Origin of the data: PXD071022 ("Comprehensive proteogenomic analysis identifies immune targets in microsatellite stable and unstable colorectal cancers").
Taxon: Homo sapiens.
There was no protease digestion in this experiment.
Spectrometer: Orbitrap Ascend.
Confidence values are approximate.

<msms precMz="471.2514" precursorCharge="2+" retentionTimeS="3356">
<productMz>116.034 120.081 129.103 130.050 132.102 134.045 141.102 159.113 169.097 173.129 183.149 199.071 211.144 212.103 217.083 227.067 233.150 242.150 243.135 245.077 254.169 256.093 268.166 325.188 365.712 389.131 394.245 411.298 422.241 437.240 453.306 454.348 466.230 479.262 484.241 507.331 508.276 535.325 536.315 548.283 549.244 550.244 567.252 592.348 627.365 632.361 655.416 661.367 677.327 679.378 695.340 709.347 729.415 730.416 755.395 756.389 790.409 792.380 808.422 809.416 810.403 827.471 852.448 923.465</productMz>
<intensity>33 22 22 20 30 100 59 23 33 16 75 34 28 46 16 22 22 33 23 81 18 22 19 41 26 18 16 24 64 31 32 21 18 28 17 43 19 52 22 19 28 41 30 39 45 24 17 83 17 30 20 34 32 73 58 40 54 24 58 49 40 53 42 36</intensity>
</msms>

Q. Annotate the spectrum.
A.
* 132.102 = y1
* 141.102 = a2
* 169.097 = b2
* 233.150 = y2
* 508.276 = b5
* 709.347 = b7
* 755.395 = y7-H2O
* 810.403 = b8
* 852.448 = y8-H2O

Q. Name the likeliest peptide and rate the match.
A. {"APPIESNTL": "high, 95%"}

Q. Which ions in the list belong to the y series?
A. y1 and y2.

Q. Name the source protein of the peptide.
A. F-box only protein 11 (FBXO11, Q86XK2), residues 916 to 924.

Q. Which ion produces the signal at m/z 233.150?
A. At m/z 233.150 the ion is y2, which denotes the last 2 residues (TL), charge 1+.

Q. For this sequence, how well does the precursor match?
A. The deviation from the calculated m/z of 471.2506 is +1.8 ppm.